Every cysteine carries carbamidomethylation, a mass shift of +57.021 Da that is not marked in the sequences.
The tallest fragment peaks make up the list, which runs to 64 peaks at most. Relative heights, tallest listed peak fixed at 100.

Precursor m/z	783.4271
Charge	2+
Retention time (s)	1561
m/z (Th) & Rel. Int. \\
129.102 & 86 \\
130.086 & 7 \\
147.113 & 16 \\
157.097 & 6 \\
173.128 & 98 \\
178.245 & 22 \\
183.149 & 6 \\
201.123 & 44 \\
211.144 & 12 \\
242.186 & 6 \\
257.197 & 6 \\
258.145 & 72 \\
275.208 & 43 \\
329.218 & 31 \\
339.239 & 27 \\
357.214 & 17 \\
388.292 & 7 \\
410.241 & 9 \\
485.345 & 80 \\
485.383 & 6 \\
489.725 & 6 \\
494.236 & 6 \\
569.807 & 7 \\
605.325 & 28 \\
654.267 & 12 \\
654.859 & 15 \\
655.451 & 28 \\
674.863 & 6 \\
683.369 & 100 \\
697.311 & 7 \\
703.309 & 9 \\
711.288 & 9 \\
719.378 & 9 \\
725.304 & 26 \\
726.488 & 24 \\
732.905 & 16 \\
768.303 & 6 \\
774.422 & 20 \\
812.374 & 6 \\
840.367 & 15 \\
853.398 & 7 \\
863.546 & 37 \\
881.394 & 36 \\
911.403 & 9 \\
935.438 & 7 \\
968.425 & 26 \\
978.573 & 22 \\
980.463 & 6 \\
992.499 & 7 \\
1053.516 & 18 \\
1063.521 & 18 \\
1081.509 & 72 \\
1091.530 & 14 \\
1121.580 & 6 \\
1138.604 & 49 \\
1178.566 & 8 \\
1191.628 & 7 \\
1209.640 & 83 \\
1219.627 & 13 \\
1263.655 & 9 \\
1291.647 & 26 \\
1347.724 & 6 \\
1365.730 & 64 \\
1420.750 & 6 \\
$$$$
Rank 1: TVGVACDHAGLPLKK
Est. probability: 99%
Lower-ranked matches: -
Modifications: only the fixed ones; Molecular formula: C68H116N20O20S; Calculated monoisotopic mass: 1564.8395 Da; Cleavages seen: 14 of 14; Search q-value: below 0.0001; Order not shown by the fragments: none
Fragment ions: y1-H2O (129.10); y1-NH3 (130.09); y1 (147.11); internal VG (157.10); a2 (173.13); internal LP-CO (183.15); b2 (201.12); internal LP (211.14); internal LK (242.19); y2-H2O (257.20); b3 (258.15); y2 (275.21); a4 (329.22); internal PLK (339.24); b4 (357.21); y3 (388.29); b5-H2O (410.24); y4 (485.35); y10 2+ (569.81); y11 2+ (605.33); y12 2+ (654.86); y6 (655.45); y13-NH3 2+ (674.86); y13 2+ (683.37); b7 (703.31); y7 (726.49); y14 2+ (732.91); precursor-H2O 2+ (774.42); a8 (812.37); b8 (840.37); y8 (863.55); b9 (911.40); b10 (968.43); y9 (978.57); a11 (1053.52); b11 (1081.51); y10-NH3 (1121.58); y10 (1138.60); b12 (1178.57); y11-H2O (1191.63); y11 (1209.64); a13 (1263.66); b13 (1291.65); y13-H2O (1347.72); y13 (1365.73)

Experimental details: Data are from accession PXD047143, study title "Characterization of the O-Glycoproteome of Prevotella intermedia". The material is from Prevotella intermedia ATCC 25611 = DSM 20706. The sample: strain: ATCC 25611. The peptides come from proteins digested with trypsin. Mass spectrometer used: Orbitrap Fusion Lumos.